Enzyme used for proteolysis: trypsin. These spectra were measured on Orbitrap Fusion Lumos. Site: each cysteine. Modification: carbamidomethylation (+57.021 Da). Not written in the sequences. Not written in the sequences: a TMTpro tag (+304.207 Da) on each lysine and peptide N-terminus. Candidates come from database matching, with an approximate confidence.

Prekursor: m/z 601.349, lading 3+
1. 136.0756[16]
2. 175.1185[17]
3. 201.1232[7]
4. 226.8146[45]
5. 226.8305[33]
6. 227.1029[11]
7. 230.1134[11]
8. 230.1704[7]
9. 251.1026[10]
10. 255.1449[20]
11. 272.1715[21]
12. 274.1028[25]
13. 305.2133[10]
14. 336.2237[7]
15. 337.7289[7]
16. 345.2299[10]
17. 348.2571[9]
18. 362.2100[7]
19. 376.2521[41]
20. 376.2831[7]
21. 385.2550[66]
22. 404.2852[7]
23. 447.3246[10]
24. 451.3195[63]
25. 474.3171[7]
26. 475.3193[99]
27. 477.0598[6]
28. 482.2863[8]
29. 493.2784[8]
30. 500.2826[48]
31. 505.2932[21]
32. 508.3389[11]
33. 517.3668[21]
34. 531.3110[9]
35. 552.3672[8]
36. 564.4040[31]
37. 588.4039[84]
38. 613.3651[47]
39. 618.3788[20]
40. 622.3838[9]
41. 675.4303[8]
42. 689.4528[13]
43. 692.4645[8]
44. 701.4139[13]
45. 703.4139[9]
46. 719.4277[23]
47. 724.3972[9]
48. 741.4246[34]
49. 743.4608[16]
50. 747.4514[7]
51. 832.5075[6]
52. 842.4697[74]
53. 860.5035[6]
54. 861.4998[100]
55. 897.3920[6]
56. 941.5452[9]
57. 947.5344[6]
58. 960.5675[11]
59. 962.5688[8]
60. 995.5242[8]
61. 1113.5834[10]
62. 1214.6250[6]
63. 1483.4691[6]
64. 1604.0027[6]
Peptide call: AVITGDVTQIDLPR
Match probability: 99%
Modifications: only the fixed ones
Calculated monoisotopic mass: 1801.0270 Da
Share of listed intensity explained: 60%
Bonds covered: 12 of 13
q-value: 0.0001
Order not fixed by the main ion series: G5-D6
Fragment annotation:
1. 136.0756[16] none
2. 175.1185[17] y1
3. 201.1232[7] internal VT
4. 226.8146[45] none
5. 226.8305[33] none
6. 227.1029[11] none
7. 230.1134[11] internal TQ
8. 230.1704[7] none
9. 251.1026[10] none
10. 255.1449[20] y2-NH3
11. 272.1715[21] y2
12. 274.1028[25] internal TGD
13. 305.2133[10] whole tag
14. 336.2237[7] none
15. 337.7289[7] none
16. 345.2299[10] none
17. 348.2571[9] a1
18. 362.2100[7] y6-H2O^2
19. 376.2521[41] b1
20. 376.2831[7] none
21. 385.2550[66] y3
22. 404.2852[7] none
23. 447.3246[10] a2
24. 451.3195[63] none
25. 474.3171[7] none
26. 475.3193[99] b2
27. 477.0598[6] none
28. 482.2863[8] none
29. 493.2784[8] none
30. 500.2826[48] y4
31. 505.2932[21] none
32. 508.3389[11] none
33. 517.3668[21] none
34. 531.3110[9] none
35. 552.3672[8] none
36. 564.4040[31] none
37. 588.4039[84] b3
38. 613.3651[47] y5
39. 618.3788[20] none
40. 622.3838[9] none
41. 675.4303[8] none
42. 689.4528[13] b4
43. 692.4645[8] none
44. 701.4139[13] none
45. 703.4139[9] none
46. 719.4277[23] none
47. 724.3972[9] y6-NH3
48. 741.4246[34] y6
49. 743.4608[16] none
50. 747.4514[7] none
51. 832.5075[6] none
52. 842.4697[74] y7
53. 860.5035[6] none
54. 861.4998[100] b6
55. 897.3920[6] none
56. 941.5452[9] y8
57. 947.5344[6] none
58. 960.5675[11] b7
59. 962.5688[8] none
60. 995.5242[8] none
61. 1113.5834[10] y10
62. 1214.6250[6] y11
63. 1483.4691[6] none
64. 1604.0027[6] none